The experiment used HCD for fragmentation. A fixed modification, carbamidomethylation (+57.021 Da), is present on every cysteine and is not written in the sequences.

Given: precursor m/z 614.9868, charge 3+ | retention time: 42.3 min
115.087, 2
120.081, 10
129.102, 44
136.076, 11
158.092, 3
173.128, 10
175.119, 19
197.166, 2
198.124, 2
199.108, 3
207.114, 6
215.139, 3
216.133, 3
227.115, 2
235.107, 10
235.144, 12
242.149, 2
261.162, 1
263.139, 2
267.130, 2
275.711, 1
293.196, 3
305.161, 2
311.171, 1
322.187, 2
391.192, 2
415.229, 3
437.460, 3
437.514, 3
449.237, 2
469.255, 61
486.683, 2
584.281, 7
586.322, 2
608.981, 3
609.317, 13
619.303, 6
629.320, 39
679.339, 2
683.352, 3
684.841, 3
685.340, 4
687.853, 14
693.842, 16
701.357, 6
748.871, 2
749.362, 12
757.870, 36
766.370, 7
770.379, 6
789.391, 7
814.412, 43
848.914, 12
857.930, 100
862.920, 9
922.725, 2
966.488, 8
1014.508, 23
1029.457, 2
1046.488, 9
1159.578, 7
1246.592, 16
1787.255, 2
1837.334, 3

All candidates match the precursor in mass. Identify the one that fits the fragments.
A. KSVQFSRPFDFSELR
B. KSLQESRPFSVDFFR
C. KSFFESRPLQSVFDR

Selected: B, KSLQESRPFSVDFFR.

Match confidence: 99%
Matched peaks: 857.930: y14++ | 469.255: y3 | 814.412: y13++ | 629.320: y10++ | 757.870: y12++ | 1014.508: y8 | 175.119: y1 | 693.842: y11++ | 687.853: b12++ | 609.317: prec-NH3+++ | 749.362: y12-NH3++ | 120.081: imm F | 235.107: internal FS | 584.281: y4 | 770.379: y6 | 207.114: internal FS-CO | 685.340: y11-H2O++ M+1 | 158.092: y1-NH3 | 199.108: b2-NH3 | 684.841: y11-H2O++ | 216.133: b2 | 608.981: prec-H2O+++ | 683.352: y5 | 415.229: b7++ | 679.339: b12-NH3++ | 586.322: b5 | 748.871: y12-H2O++ | 322.187: y2 | 242.149: internal LQ | 198.124: b2-H2O | 305.161: y2-NH3